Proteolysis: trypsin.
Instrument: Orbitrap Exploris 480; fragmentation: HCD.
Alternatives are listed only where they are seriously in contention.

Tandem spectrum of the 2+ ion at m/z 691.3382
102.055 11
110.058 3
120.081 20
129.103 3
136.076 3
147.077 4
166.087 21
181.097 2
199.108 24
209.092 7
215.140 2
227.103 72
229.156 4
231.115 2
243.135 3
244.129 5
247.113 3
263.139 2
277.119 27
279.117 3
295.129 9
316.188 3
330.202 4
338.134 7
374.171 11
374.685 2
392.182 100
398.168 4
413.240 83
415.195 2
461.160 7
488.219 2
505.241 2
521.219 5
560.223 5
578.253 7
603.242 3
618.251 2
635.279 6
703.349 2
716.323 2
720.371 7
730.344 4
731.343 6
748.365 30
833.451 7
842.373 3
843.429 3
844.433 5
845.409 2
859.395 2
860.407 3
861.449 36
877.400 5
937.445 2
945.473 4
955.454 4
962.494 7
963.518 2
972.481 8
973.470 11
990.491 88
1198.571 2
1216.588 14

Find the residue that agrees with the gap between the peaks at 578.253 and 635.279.
The residue matching the gap of 57.026 is glycine (G), residue mass 57.021.

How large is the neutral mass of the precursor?
1380.662 Da = 2 × (m/z − 1.00728).

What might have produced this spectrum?
KDGNYGLIEPEF
Estimated confidence: confident

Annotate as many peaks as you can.
392.182 is y(3) | 990.491 is b(9) | 413.240 is internal-GLIE | 227.103 is b(2)-NH3 | 861.449 is b(8) | 748.365 is b(7) | 277.119 is y(2)-H2O | 166.087 is y(1) | 120.081 is imm(F) | 1216.588 is b(11) | 973.470 is b(9)-NH3 | 374.171 is y(3)-H2O | 102.055 is imm(E) | 295.129 is y(2) | 972.481 is b(9)-H2O | 833.451 is a(8) | 962.494 is a(9) | 578.253 is b(5) | 720.371 is a(7) | 731.343 is b(7)-NH3 | 635.279 is b(6) | 244.129 is b(2) | 398.168 is b(4)-NH3 | 243.135 is internal-IE | 136.076 is imm(Y) | 415.195 is b(4) | 374.685 is b(7)^2 | 215.140 is internal-IE-CO | 1198.571 is b(11)-H2O | 618.251 is b(6)-NH3

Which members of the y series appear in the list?
y1, y2 and y3.

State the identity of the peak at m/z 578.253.
The m/z 578.253 peak is b(5), meaning the first 5 residues (KDGNY), charge 1+.

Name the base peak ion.
That peak, m/z 392.182, is y(3): the last 3 residues (PEF), charge 1+.

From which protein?
Ribosome hibernation promoting factor (hpf, A0A1M6BYM2, Desulfofundulus thermosubterraneus), residues 162 to 173.